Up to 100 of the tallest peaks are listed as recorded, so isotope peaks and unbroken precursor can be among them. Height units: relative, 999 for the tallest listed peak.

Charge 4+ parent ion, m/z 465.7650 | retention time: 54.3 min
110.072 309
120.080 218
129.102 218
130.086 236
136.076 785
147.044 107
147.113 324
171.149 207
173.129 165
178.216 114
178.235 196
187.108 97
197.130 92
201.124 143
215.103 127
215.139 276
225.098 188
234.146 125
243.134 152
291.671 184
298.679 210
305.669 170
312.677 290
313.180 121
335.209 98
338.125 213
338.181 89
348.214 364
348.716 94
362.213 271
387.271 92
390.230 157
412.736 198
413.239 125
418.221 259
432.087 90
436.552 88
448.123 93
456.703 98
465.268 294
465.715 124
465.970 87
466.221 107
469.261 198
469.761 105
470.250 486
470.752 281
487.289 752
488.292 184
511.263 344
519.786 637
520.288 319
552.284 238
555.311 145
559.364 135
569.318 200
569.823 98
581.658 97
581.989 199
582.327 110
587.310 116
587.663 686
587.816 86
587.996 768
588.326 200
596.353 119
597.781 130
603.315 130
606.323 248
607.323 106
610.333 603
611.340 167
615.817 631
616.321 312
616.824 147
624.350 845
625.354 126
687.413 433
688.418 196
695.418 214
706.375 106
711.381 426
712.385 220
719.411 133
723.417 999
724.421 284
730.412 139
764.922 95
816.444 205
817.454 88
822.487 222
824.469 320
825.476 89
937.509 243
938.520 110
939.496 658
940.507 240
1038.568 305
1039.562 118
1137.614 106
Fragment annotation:
  110.072 imm(H)
  129.102 y1-H2O+
  130.086 y1-NH3+
  147.113 y1+
  173.129 LS-CO internal
  187.108 y4-NH3++
  197.130 b2+
  201.124 LS internal
  215.103 VD internal
  225.098 SH internal
  234.146 y2+
  305.669 b5++
  312.677 y6++
  313.180 y6++ iso1
  338.181 LSH internal
  362.213 b6++
  412.736 y8++
  413.239 y8++ iso1
  470.250 y9++
  470.752 y9++ iso1
  487.289 y5+
  488.292 y5+ iso1
  511.263 PREQ internal
  519.786 y10++
  520.288 y10++ iso1
  555.311 y15+++
  569.318 y11++
  569.823 y11++ iso1
  587.663 y16+++
  587.996 y16+++ iso1
  588.326 y16+++ iso2
  610.333 b5+
  611.340 b5+ iso1
  624.350 y6+
  625.354 y6+ iso1
  695.418 a6+
  711.381 y7+
  712.385 y7+ iso1
  723.417 b6+
  724.421 b6+ iso1
  822.487 b7+
  824.469 y8+
  825.476 y8+ iso1
  939.496 y9+
  940.507 y9+ iso1
  1038.568 y10+
Suggested sequence: VPREQIVVDLSHPGVSK
Estimated confidence: secure, 99%
Could also be: none found
Cleavages seen: 12 of 16 | Order not shown by the fragments: R3-Q5, P13-V15

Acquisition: The peptides result from digestion with trypsin. Recorded with HCD fragmentation (instrument: Orbitrap Fusion Lumos).